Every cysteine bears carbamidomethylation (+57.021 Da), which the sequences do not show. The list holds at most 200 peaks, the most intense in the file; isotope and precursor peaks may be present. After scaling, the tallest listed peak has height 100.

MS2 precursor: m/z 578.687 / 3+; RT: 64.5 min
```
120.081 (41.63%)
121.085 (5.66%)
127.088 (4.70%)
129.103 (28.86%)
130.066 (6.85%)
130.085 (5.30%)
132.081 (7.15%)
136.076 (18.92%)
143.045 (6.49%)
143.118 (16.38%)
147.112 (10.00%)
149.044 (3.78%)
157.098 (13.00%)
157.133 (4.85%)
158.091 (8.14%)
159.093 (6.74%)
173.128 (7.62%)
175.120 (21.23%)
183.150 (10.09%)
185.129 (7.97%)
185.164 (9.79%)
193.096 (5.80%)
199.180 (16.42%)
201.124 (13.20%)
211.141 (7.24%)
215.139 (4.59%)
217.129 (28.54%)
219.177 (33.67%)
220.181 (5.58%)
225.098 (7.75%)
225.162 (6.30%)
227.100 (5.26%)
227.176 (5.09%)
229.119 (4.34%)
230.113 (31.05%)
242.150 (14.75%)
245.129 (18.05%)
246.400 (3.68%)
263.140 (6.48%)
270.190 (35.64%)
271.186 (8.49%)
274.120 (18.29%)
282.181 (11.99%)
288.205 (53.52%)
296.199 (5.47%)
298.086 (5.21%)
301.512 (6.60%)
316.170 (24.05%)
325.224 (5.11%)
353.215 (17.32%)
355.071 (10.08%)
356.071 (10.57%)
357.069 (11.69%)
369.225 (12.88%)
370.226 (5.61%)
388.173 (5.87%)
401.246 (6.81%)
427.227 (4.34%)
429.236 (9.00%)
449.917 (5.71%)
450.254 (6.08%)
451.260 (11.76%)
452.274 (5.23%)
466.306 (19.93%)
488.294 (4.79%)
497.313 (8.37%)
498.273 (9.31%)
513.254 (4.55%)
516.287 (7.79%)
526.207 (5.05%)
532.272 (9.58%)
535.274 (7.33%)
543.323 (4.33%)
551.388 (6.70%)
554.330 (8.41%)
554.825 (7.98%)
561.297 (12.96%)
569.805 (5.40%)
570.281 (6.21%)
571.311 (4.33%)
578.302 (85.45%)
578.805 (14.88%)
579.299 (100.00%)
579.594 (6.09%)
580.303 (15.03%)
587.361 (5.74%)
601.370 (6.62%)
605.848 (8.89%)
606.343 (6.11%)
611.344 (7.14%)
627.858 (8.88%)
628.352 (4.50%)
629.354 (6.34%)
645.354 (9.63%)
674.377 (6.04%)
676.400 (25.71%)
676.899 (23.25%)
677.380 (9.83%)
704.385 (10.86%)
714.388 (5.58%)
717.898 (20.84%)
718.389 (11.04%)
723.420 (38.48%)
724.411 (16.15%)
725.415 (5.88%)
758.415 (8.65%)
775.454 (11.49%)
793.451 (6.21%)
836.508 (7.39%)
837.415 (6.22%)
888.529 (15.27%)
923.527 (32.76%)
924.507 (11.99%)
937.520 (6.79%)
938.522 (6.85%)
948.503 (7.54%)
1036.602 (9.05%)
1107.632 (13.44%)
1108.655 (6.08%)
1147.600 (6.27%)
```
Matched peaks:
ion	m/z
y1 +R	175.120
y3 +PP	369.225
y4 +K	497.313
y6 +PE	723.420
y7 +L	836.508
y8 +S	923.527
y9 +L	1036.602
y10 +A	1107.632
y10^2	554.330
y11^2 +F	627.858
y12^2 +P	676.400
b2 +GV	157.098
b11	1108.655
y1-NH3	158.091
y13-NH3^2	724.411
a2	129.103
F immonium	120.081
F immonium+i	121.085
y3+i	370.226
y12^2+i	676.899
Candidate: GVLIPFALSLPEKPPR (0.99)
Molecular formula: C83H136N20O20
Monoisotopic mass: 1733.0240 Da
Cleavages seen: 12 of 15
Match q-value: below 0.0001
Protein match: Kelch repeat and BTB domain-containing protein 11 (KBTBD11, O94819)
Protein positions: 602-617
Taxon: Homo sapiens
Observed mass: 1733.039 Da
Order not shown by the fragments: G1-V2

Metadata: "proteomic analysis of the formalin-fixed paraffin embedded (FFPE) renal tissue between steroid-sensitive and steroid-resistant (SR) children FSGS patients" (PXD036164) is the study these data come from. Organism of origin: Homo sapiens. Recorded for this sample: material: kidney biopsy, formalin-fixed paraffin-embedded; clinical group: focal segmental glomerulosclerosis (children). Peptides were produced with trypsin as the protease. Data were collected with HCD fragmentation on Q Exactive HF.